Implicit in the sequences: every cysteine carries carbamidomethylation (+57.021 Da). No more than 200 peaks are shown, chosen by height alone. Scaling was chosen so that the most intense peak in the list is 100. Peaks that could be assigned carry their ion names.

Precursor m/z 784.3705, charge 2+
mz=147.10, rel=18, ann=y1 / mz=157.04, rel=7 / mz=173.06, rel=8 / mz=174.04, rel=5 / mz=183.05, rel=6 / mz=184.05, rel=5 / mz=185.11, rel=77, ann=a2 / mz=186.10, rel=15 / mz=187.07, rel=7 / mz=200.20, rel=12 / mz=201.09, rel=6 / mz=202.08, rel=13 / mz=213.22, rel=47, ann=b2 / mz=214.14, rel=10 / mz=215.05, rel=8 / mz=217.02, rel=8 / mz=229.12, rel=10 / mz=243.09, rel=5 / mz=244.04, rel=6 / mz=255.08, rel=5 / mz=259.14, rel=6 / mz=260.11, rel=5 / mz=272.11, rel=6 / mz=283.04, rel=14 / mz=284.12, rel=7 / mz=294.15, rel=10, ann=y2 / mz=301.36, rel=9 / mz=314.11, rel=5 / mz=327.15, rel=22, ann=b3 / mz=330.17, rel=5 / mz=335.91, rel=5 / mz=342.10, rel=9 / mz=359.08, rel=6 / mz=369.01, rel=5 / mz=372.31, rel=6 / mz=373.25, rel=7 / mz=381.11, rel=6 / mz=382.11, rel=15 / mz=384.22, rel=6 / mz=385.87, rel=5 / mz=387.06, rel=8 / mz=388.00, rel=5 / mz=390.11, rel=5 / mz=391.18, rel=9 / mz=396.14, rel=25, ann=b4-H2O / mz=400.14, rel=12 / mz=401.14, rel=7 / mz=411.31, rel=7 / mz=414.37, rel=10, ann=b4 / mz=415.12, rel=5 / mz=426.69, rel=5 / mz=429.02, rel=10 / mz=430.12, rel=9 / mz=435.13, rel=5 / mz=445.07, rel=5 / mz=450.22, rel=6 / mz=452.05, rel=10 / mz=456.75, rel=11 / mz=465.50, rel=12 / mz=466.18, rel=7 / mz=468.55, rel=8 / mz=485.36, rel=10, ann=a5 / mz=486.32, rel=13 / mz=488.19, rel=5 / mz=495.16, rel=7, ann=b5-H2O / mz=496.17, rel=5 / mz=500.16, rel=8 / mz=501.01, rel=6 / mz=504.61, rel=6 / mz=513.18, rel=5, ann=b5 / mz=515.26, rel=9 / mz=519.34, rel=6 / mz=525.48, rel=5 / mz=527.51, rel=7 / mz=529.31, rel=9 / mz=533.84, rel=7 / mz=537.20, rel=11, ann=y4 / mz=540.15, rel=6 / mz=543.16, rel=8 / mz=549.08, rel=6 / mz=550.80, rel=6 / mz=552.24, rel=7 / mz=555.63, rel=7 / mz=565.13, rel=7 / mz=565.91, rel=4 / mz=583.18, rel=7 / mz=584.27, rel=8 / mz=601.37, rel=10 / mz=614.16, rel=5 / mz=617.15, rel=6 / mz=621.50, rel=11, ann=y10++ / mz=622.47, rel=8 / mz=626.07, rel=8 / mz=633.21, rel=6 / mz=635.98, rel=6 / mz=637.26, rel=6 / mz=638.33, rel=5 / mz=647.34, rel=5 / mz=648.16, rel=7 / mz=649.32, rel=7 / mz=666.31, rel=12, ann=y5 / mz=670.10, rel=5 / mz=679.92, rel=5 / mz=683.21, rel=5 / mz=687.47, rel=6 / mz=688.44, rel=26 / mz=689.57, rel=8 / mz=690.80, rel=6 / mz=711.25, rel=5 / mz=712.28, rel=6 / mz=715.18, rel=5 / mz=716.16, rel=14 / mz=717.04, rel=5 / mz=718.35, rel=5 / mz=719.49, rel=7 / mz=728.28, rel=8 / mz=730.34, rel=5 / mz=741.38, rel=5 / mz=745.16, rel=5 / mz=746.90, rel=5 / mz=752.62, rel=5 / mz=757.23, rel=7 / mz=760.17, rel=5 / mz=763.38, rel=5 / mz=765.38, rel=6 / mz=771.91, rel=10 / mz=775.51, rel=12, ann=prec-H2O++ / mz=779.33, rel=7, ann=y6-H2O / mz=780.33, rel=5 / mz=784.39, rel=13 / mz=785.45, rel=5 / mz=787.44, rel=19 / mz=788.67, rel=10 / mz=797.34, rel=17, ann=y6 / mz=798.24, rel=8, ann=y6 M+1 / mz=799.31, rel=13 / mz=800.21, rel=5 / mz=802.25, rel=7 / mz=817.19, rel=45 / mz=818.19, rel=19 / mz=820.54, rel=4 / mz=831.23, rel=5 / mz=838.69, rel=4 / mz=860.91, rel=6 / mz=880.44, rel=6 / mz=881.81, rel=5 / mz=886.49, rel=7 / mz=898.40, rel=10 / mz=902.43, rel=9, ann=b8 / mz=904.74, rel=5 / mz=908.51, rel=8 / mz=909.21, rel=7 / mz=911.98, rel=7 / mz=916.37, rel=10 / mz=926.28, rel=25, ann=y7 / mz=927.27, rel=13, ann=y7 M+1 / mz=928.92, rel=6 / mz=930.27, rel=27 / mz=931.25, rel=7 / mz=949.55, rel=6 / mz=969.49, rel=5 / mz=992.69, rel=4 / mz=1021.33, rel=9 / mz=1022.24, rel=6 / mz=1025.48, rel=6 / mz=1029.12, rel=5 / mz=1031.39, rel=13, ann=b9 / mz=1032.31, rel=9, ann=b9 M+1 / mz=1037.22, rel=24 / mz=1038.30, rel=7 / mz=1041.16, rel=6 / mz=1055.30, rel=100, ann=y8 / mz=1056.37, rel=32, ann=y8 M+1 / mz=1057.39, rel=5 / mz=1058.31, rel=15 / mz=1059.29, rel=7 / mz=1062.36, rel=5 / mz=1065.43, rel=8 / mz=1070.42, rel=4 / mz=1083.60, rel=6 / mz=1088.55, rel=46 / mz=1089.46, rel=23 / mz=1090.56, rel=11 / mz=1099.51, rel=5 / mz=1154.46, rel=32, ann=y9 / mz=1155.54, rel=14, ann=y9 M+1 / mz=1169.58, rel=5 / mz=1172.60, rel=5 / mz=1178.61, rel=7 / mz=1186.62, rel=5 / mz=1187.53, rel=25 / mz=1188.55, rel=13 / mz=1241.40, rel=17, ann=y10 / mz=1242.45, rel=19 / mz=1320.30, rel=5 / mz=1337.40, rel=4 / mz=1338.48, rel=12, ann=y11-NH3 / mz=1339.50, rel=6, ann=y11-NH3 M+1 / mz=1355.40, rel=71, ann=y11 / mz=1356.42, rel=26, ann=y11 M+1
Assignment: IVNSVEEMENEFK
Certainty: 99%
Modifications: none; Mass error: +1.8 ppm; Explained intensity: 33%; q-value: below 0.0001; Taxon: Filifactor alocis; Residues whose order the peaks leave open: I1-V2, N10-E11

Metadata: The origin of the sample is Filifactor alocis. Experimental condition: material: cells; medium: fastidious anaerobe agar; time: 3 days; extract: tryptic digest (PreOmics iST). Enzymatic digestion was performed using trypsin. Instrument and fragmentation method: Orbitrap Fusion, HCD. Expect fragment mass errors of up to 0.5 m/z.